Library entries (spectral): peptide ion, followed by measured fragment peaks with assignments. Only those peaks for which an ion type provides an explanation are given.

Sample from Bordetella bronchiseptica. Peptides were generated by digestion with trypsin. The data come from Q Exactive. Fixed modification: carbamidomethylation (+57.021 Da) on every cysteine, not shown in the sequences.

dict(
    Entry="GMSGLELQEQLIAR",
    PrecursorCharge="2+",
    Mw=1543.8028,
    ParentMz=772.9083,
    mass=[101.071,104.054,158.093,175.119,189.069,246.156,600.372,729.424,857.482,970.574,1099.604],
    h=[55.7,29.2,37.3,100.0,30.3,44.1,40.2,57.7,66.4,58.5,53.8],
    assignment=["imm Q","imm M","y1-NH3","y1","b2","y2","y5","y6","y7","y8","y9"]
)
How sure: 0.99

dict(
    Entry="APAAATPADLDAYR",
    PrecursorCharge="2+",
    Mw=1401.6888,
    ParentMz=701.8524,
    mass=[115.087,136.076,141.102,143.082,155.082,158.093,159.076,169.097,173.092,175.119,187.072,212.140,214.118,222.123,240.134,283.176,284.124,311.172,315.167,354.212,382.209,409.220,465.244,524.245,637.330,752.352,823.385,920.446,1021.502,1092.531,1163.564,1234.606],
    h=[15.7,24.4,73.1,18.6,7.6,6.7,13.4,88.2,9.2,56.7,16.8,13.8,9.2,8.1,100.0,23.1,9.6,53.2,7.8,13.0,17.0,44.6,9.1,8.4,27.4,8.0,10.1,94.4,35.9,26.3,18.4,15.2],
    assignment=["AA-CO internal","imm Y","a2","AA internal","AT-H2O internal","y1-NH3","AD-CO internal","b2","AT internal","y1","AD internal","a3","AAA internal","b3-H2O","b3","a4","PAD internal","b4","AAAT internal","a5","b5","y3","b6-H2O","y4","y5","y6","y7","y8","y9","y10","y11","y12"]
)
How sure: 0.99

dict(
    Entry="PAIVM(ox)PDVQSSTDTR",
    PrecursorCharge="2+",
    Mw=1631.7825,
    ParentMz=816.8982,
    mass=[101.071,112.087,141.102,157.134,158.092,169.097,175.119,185.129,185.166,213.087,213.159,245.096,247.111,254.185,276.167,282.182,284.196,312.155,353.255,360.194,381.249,464.286,500.295,528.286,666.312,794.363,893.428,1008.456,1087.509,1088.493,1105.514,1188.559,1252.550,1287.618,1351.621],
    h=[3.9,3.3,33.2,2.3,3.2,100.0,15.1,2.8,2.6,3.2,4.2,2.8,7.8,4.1,39.7,41.1,2.2,2.2,8.4,2.9,11.2,8.4,2.6,7.8,5.9,7.5,11.2,4.3,2.4,2.7,49.9,11.7,8.8,9.5,7.5],
    assignment=["imm Q","imm R-NH3","a2","AI-CO internal","y1-NH3","b2","y1","AI internal","IV-CO internal","PD internal","IV internal","M(ox)P internal","VM(ox) internal","a3","y2","b3","AIV internal","PDV internal","a4","IVM(ox) internal","b4","b5-CH4SO","a5","b5","y6","y7","y8","y9","y10-H2O","y10-NH3","y10","y11-CH4SO","y11","y12-CH4SO","y12"]
)
How sure: 0.99